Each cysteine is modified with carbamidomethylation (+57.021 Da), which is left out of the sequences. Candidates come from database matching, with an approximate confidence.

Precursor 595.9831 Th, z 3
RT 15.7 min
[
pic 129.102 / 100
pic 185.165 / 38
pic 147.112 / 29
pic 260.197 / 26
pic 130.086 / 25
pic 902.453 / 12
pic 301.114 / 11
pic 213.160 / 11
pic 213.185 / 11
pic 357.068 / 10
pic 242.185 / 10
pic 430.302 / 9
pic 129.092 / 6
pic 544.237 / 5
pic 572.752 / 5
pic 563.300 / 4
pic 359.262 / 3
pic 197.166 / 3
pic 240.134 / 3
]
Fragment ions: {"147.112": "y_1", "260.197": "y_2", "359.262": "y_3", "430.302": "y_4", "902.453": "y_9", "213.160": "b_2", "129.102": "y_1-H2O", "130.086": "y_1-NH3", "242.185": "y_2-H2O", "185.165": "a_2", "301.114": "int ENG"}
Candidates, best first: {"VLKENGDKGDANDAVIK": 0.90}
Mods: none | Precursor error: +0.4 ppm | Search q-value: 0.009 | Protein match: Isoleucine--tRNA ligase (ileS, A0A1I7NLR8) | Protein positions: 438-454 | Order not shown by the fragments: V1-L2, K3-K8, G9-D13

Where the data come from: The sample is from Hyphomicrobium sp. MC8b. Differential label-free shotgun proteomics of the unsequenced dichloromethane-degrading bacterium Hyphomicrobium sp. MC8b grown with dichloromethane or methanol as sole carbon source (five biological replicates each in the study), searched against a pan-proteome database of 13 Hyphomicrobium genomes. The aim was to identify proteins needed for dichloromethane degradation, notably the DcmA dehalogenase. Sample conditions: strain: MC8b; material: cells; medium: mineral minimal medium; time: exponential phase; genome: PRJEB40967. The proteins had been digested by trypsin. The mass spectrometer used for acquisition was Q Exactive HF.